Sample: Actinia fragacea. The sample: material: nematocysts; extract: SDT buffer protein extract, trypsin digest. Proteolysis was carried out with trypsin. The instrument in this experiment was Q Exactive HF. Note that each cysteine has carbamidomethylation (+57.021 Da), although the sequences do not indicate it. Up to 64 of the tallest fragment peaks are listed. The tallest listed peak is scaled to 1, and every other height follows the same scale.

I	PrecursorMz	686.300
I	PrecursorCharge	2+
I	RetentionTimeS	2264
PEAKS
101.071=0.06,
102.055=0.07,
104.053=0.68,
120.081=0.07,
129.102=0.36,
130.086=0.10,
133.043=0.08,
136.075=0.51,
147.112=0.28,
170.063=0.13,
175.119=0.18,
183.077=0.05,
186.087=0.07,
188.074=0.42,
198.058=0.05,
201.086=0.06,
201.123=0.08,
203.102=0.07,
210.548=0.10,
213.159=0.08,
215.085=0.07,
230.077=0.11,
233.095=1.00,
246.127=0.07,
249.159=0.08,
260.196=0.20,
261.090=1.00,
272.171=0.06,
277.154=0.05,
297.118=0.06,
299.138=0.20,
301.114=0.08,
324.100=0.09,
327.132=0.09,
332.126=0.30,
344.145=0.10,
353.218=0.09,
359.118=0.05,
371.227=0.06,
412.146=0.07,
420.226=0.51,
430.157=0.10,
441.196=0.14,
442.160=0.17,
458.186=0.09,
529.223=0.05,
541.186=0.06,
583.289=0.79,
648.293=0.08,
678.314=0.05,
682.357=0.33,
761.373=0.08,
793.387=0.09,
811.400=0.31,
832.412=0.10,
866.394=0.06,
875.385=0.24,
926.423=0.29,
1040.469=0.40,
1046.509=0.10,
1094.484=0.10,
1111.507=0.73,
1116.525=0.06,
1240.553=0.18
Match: MEANDEVYCLK, probability 99%
Order not shown by the fragments: none
Labelled peaks: imm. E = 102.055 | imm. M = 104.053 | y1-18 = 129.102 | y1-17 = 130.086 | imm. C(cam) = 133.043 | imm. Y = 136.075 | y1 = 147.112 | int(EA-18) = 183.077 | int(AN) = 186.087 | int(EA) = 201.086 | int(ND) = 230.077 | a2 = 233.095 | y2 = 260.196 | b2 = 261.090 | int(AND) = 301.114 | int(YC) = 324.100 | b3 = 332.126 | int(DEV) = 344.145 | int(NDE) = 359.118 | y3 = 420.226 | int(EAND) = 430.157 | int(NDEV) = 458.186 | y4 = 583.289 | y5 = 682.357 | y6-18 = 793.387 | y6 = 811.400 | y7 = 926.423 | y8 = 1040.469 | y9-17 = 1094.484 | y9 = 1111.507 | y10 = 1240.553